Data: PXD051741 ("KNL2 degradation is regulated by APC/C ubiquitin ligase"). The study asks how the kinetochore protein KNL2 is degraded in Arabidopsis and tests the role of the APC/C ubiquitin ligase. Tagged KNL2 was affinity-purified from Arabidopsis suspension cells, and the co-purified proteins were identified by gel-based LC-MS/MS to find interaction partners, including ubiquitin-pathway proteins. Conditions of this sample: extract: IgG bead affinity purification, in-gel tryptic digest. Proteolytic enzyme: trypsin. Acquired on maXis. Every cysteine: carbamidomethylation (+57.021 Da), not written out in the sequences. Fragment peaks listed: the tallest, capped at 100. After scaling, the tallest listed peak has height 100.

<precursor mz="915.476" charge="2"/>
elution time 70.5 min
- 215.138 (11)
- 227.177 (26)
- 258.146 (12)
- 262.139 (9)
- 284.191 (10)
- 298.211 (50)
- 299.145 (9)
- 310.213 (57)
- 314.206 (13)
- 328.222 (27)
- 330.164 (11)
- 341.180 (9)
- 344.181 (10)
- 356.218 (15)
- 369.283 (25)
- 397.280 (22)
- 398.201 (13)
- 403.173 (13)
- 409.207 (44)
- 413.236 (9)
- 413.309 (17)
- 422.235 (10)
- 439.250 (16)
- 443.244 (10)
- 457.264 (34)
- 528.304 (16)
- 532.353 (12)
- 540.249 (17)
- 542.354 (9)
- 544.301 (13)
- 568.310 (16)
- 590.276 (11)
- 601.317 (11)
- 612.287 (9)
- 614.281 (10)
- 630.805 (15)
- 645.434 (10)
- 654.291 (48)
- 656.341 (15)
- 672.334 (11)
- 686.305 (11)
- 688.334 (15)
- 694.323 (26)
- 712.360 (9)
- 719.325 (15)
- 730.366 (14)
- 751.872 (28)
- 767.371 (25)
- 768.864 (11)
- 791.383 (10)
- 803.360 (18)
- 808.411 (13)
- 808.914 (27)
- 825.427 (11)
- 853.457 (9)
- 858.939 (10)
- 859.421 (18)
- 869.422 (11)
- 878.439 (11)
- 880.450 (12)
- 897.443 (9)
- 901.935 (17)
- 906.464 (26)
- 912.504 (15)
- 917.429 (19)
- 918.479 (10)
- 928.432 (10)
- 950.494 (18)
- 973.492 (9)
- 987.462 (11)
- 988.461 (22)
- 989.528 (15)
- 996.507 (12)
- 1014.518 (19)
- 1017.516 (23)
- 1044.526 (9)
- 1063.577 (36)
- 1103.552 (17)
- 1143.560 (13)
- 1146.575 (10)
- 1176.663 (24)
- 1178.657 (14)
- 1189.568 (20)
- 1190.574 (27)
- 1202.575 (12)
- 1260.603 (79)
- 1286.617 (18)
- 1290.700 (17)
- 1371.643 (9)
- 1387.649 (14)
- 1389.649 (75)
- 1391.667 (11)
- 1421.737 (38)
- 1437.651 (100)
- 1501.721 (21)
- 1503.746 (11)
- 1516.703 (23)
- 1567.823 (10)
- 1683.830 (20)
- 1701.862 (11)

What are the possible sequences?
  ITLLEAGDHILNMFDK (very strong, 99%)

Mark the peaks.
262.139: y(2), 409.207: y(3), 540.249: y(4), 654.291: y(5), 767.371: y(6), 880.450: y(7), 1017.516: y(8), 1189.568: y(10), 1260.603: y(11), 630.805: y(11)(2+), 1389.649: y(12), 751.872: y(13)(2+), 808.411: y(14)(2+), 858.939: y(15)(2+), 215.138: b(2), 328.222: b(3), 950.494: b(9), 1063.577: b(10), 1176.663: b(11), 1290.700: b(12), 1421.737: b(13), 1683.830: b(15), 1371.643: y(12)-18, 310.213: b(3)-18, 906.464: prec-18(2+), 356.218: int LLE, 457.264: int TLLE, 1190.574: y(10)+i

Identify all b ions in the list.
b2, b3, b9, b10, b11, b12, b13 and b15.

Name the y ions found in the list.
y2, y3, y4, y5, y6, y7, y8, y10, y11, y12, y13, y14 and y15.

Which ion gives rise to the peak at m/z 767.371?
The signal at m/z 767.371 is annotated y(6): the last 6 residues (LNMFDK), charge 1+.

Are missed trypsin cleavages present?
No, none.